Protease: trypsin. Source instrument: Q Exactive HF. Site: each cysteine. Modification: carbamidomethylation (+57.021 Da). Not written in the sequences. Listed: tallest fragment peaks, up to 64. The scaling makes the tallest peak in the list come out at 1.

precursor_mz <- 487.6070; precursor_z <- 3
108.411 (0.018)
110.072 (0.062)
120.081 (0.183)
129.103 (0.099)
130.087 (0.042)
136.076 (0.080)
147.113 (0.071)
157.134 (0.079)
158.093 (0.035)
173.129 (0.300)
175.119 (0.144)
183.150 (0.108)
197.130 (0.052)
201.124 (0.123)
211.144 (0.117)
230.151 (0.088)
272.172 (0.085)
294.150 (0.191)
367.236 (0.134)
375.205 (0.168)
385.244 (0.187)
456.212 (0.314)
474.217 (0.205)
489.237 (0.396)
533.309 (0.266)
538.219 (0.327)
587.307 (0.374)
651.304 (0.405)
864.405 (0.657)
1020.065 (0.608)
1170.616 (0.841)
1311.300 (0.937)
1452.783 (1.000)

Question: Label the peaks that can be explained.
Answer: 147.113 y1 | 294.150 y2 | 538.219 y4 | 651.304 y5 | 201.124 b2 | 385.244 b4 | 129.103 y1-H2O | 130.087 y1-NH3 | 230.151 y2-CH4SO | 587.307 y5-CH4SO | 367.236 b4-H2O | 173.129 a2

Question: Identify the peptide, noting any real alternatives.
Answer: SILALVGGVLEDM(ox)K 99%

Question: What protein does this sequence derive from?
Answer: Megakaryocyte stimulating factor, putative (BN1205_048125, A0A0F7V1J1, Toxoplasma gondii), residues 445 to 458 (not unique: other genes encoding it, 1).